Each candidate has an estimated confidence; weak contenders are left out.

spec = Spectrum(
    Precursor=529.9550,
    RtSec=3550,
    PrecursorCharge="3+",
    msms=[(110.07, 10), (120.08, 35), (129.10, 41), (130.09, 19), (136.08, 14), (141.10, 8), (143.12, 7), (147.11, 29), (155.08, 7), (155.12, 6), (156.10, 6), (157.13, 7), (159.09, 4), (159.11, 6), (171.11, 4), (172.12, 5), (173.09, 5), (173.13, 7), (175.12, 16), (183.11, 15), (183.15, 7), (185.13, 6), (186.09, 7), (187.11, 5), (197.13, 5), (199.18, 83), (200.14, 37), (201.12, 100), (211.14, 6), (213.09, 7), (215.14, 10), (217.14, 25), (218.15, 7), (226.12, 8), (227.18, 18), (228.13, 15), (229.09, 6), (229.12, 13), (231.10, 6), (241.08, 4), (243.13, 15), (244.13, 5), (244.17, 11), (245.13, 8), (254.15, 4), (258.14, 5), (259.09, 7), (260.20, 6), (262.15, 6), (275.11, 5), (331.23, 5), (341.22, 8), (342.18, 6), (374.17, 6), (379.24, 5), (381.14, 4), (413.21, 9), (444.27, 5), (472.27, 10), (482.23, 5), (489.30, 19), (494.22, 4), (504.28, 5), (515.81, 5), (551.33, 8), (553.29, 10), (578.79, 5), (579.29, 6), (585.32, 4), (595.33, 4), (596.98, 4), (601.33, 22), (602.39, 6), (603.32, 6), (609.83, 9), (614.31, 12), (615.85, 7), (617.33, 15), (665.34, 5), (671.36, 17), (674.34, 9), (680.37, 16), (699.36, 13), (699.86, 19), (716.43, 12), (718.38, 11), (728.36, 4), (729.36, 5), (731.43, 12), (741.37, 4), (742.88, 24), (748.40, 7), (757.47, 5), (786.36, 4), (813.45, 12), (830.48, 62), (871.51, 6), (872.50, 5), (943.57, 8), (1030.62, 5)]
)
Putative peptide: DIEEASLVKVELDK - high, 99%
Formula: C69H118N16O26 | Calculated mass: 1586.8403 Da | Mass error: +1.8 ppm | Measured neutral mass: 1586.843 Da | Order not shown by the fragments: D1-I2, L7-V8, K9-V10, E11-D13
Marked peaks: 147.11 y1, 504.28 y4, 731.43 y6, 943.57 y8, 1030.62 y9, 515.81 y9++, 551.33 y10++, 615.85 y11++, 680.37 y12++, 229.12 b2, 129.10 y1-H2O, 130.09 y1-NH3, 244.13 y2-H2O, 585.32 y5-H2O, 671.36 y12-H2O++, 201.12 a2

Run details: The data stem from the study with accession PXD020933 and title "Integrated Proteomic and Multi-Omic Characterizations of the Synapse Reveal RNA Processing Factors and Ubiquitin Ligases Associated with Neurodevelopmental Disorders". Organisms in this study: Homo sapiens and Mus musculus. Conditions of this sample: strain: hiPSC-derived induced neurons; material: induced neurons; time: 3 weeks; extract: postsynaptic density fraction. Digestion of the proteins employed trypsin. MS instrument: Q Exactive | fragmentation: HCD.